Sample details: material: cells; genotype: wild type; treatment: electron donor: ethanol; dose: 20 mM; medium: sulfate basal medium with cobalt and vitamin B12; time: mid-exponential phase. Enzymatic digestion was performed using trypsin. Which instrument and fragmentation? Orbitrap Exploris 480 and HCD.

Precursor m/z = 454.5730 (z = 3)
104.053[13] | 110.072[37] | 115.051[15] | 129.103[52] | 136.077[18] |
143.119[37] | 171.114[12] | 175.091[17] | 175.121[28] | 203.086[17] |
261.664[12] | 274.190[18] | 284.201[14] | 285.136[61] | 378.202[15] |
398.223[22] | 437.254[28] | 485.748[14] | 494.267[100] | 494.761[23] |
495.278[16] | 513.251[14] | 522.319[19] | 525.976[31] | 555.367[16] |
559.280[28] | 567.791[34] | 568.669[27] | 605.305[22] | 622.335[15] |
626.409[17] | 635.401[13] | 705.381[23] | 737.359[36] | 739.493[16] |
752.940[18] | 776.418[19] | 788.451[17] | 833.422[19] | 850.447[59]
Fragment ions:
175.121 y(1)
274.190 y(2)
437.254 y(3)
494.267 y(4)
622.335 y(5)
737.359 y(6)
850.447 y(7)
567.791 y(9)(2+)
115.051 b(2)
605.305 y(5)-NH3
833.422 y(7)-NH3
485.748 y(8)-NH3(2+)
559.280 y(9)-NH3(2+)
143.119 internal-GI-CO
171.114 internal-GI
285.136 internal-FH
398.223 internal-IFH
513.251 internal-FHLD
110.072 immonium H
136.077 immonium Y
Sequence: GGIFHLDQGYVR
Estimated probability: 99%
Other contenders: none in contention
Modifications: none; Mass error: +6.2 ppm; Share of listed intensity explained: 61%; Bonds covered: 9 of 11; From protein: Molybdenum-pterin-binding protein (C3Y92_14650, A0A4P6HNP2); Protein positions: 138-149